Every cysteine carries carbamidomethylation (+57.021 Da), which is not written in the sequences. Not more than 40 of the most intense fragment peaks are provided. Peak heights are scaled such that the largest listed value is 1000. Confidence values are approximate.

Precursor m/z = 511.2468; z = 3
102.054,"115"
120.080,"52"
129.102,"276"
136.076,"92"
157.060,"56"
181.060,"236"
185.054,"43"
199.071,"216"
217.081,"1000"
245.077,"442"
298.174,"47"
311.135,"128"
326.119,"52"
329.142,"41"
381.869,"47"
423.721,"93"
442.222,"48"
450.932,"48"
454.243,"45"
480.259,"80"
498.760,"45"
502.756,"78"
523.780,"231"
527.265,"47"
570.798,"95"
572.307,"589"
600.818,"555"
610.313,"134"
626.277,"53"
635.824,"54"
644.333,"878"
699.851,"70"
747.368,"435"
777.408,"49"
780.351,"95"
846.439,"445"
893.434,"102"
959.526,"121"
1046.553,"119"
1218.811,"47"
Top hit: DESGPSIVHRKCF
Match probability: 99%
Chemical formula: C65H102N20O21S; Explained intensity: 75%; Cleavages seen: 9 of 12
Marked peaks: 326.12 = y2, 610.31 = y4, 747.37 = y5, 846.44 = y6, 423.72 = y6++, 959.53 = y7, 480.26 = y7++, 1046.55 = y8, 523.78 = y8++, 572.31 = y9++, 600.82 = y10++, 644.33 = y11++, 245.08 = b2, 635.82 = y11-NH3++, 699.85 = y12-H2O++, 217.08 = a2, 298.17 = int PSI, 329.14 = int SGPS, 102.05 = imm E, 120.08 = imm F

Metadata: Material from Homo sapiens was analysed. Fragmentation used: HCD.